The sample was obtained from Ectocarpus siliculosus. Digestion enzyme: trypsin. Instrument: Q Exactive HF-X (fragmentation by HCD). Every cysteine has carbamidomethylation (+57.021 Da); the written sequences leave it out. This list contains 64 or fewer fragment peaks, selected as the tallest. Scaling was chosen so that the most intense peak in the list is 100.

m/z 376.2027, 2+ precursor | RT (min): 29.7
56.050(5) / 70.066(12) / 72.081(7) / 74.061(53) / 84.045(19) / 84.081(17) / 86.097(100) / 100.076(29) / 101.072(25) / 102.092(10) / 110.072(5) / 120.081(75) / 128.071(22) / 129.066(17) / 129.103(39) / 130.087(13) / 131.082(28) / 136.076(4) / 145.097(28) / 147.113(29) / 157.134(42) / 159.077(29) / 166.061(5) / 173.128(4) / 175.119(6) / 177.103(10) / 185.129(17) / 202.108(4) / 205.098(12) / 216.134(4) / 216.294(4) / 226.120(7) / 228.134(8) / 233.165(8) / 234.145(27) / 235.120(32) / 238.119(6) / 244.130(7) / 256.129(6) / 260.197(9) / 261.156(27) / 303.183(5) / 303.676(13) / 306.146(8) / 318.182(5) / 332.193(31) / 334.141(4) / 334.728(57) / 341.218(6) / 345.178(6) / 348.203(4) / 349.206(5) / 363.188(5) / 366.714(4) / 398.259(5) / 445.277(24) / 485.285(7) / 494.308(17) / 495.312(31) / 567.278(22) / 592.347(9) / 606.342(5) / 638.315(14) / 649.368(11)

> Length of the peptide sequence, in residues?
7 amino acid residues.

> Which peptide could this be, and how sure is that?
LAGFESK (99%)

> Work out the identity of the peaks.
imm. E-H2O: 84.045
imm. K-NH3: 84.081
imm. L/I: 86.097
imm. F: 120.081
y1-H2O: 129.103
y1-NH3: 130.087
y1: 147.113
a2: 157.134
b2: 185.129
y2-H2O: 216.134
y2: 234.145
int. GFE: 334.141
y3-H2O: 345.178
y3: 363.188
y5: 567.278
y6: 638.315
Further peaks fit a co-eluting peptide: TGFLANK, 2+, precursor 375.71. Ions: b2 159.077, y2 261.156, b3 306.146, y3 332.193, y4 445.277, y5 592.347, y6 649.368